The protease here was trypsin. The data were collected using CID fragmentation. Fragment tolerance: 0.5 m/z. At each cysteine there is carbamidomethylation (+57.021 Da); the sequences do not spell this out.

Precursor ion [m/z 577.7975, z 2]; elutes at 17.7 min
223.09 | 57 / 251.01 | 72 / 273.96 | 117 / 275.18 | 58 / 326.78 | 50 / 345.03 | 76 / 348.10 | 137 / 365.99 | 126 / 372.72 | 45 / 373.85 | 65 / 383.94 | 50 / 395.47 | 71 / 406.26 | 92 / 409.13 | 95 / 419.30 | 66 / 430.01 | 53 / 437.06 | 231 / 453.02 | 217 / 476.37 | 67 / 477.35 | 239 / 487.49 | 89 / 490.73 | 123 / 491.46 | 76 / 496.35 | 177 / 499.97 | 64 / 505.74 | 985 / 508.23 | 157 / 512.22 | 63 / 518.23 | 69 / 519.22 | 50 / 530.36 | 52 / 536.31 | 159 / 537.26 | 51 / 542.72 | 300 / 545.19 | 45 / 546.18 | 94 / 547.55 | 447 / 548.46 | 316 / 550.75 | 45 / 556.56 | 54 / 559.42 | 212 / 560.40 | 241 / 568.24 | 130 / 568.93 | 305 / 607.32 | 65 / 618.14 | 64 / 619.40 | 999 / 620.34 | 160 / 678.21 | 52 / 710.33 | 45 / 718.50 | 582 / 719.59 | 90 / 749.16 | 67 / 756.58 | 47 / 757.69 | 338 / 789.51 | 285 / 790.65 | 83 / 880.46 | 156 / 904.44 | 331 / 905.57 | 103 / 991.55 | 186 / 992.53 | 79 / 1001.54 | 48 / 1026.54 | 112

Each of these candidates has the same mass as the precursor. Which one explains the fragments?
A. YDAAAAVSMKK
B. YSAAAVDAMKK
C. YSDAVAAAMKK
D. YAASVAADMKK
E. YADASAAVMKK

C, peptide YSDAVAAAMKK. Compare the matched b and y ions: 6 for A, 11 for B, 20 for C, 6 for D and 8 for E.

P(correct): 0.99
Interpreted peaks: 406.26 is y3, 477.35 is y4, 619.40 is y6, 718.50 is y7, 789.51 is y8, 395.47 is y8(2+), 904.44 is y9, 453.02 is y9(2+), 991.55 is y10, 496.35 is y10(2+), 251.01 is b2, 437.06 is b4, 536.31 is b5, 607.32 is b6, 678.21 is b7, 880.46 is b9, 530.36 is y5-H2O, 487.49 is y10-H2O(2+), 348.10 is b3-H2O, 419.30 is b4-H2O, 518.23 is b5-H2O, 223.09 is a2, 409.13 is a4, 508.23 is a5, 568.93 is prec-H2O(2+), 537.26 is b5 13C, 620.34 is y6 13C, 719.59 is y7 13C, 790.65 is y8 13C, 905.57 is y9 13C, 992.53 is y10 13C